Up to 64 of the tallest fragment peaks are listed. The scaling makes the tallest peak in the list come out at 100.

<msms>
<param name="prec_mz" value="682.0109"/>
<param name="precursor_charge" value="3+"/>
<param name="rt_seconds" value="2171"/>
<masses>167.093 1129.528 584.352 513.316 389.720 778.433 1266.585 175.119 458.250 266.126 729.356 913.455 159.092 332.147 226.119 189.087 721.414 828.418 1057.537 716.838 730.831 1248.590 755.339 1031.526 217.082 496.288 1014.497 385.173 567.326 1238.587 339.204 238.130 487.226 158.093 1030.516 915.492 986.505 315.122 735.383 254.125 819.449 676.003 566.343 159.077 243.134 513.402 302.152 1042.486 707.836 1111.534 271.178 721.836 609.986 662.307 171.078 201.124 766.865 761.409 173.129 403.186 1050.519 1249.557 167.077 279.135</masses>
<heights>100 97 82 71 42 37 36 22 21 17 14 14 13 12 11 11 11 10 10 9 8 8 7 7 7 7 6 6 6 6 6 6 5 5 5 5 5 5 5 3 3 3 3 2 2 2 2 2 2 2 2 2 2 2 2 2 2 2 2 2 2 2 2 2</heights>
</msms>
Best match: SEGGRIEVWDHH[+57.0215]APQLR
Posterior probability: 90%
Modified residues: carbamidomethylation on H12
Precursor error: +3.6 ppm
Matched intensity: 73%
Cleavages seen: 10 of 16
Stretches of unproven order: S1-E2, G3-R5, I6-E7, P14-L16
Fragment assignments: 1129.528 (b(10)), 584.352 (y(5)), 513.316 (y(4)), 389.720 (y(6)²⁺), 778.433 (y(6)), 1266.585 (b(11)), 175.119 (y(1)), 458.250 (y(7)²⁺), 266.126 (internal-H[+57.0215]A), 729.356 (b(7)), 159.092 (immonium W), 332.147 (internal-HH[+57.0215]), 226.119 (internal-PQ), 189.087 (a(2)), 828.418 (b(8)), 730.831 (b(12)²⁺), 217.082 (b(2)), 496.288 (y(4)-NH3), 1014.497 (b(9)), 567.326 (y(5)-NH3), 1238.587 (a(11)), 339.204 (internal-PQL), 238.130 (internal-H[+57.0215]A-CO), 487.226 (b(5)), 158.093 (y(1)-NH3), 1030.516 (y(8)), 915.492 (y(7)), 986.505 (a(9)), 676.003 (prec-H2O³⁺), 243.134 (internal-IE), 271.178 (y(2)-NH3), 721.836 (b(12)-H2O²⁺), 609.986 (y(15)³⁺), 761.409 (y(6)-NH3), 403.186 (internal-HH[+57.0215]A), 1249.557 (b(11)-NH3)

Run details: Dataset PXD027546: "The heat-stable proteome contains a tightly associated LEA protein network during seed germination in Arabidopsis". In terms of species, the sample is from Arabidopsis thaliana. Sample details: strain: Col-0; genotype: wild type; extract: heat-stable protein fraction. The proteins had been digested by trypsin. Precursors were fragmented using HCD; instrument: Q Exactive HF.